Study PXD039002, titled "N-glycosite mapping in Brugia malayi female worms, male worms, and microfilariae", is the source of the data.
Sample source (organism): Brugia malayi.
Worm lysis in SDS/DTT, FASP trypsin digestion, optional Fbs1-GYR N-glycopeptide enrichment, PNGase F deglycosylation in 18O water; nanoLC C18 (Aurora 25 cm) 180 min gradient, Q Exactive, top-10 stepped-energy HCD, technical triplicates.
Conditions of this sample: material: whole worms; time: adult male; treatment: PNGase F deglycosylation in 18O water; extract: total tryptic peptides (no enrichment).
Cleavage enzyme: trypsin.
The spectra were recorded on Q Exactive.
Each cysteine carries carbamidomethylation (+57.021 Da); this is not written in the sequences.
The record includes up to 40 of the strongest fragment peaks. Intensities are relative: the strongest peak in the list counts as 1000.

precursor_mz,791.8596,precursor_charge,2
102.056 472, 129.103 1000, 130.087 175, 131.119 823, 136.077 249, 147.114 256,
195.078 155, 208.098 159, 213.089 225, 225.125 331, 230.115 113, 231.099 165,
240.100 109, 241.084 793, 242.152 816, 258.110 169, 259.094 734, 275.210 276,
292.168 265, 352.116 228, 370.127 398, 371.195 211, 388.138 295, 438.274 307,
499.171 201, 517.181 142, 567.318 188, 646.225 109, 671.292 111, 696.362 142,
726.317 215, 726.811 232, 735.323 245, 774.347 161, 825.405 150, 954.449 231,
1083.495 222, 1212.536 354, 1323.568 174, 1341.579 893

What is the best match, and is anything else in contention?
1) IQEEEEEEEYKK (very strong)

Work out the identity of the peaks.
ion	m/z
y1-H2O	129.103
y10	1341.579
b2	242.152
EE-H2O internal	241.084
EE internal	259.094
immonium E	102.056
EEE-H2O internal	370.127
y9	1212.536
b2-NH3	225.125
y3	438.274
EEE internal	388.138
y2	275.210
YK internal	292.168
y1	147.114
immonium Y	136.077
y11++	735.323
y11-NH3++	726.811
y7	954.449
y8	1083.495
y11-H2O++	726.317
b3	371.195
y4	567.318
y1-NH3	130.087
y10-H2O	1323.568
QE internal	258.110
EE-CO internal	231.099
y6	825.405
EEEE internal	517.181
y5	696.362
QE-CO internal	230.115
y10++	671.292
QE-H2O internal	240.100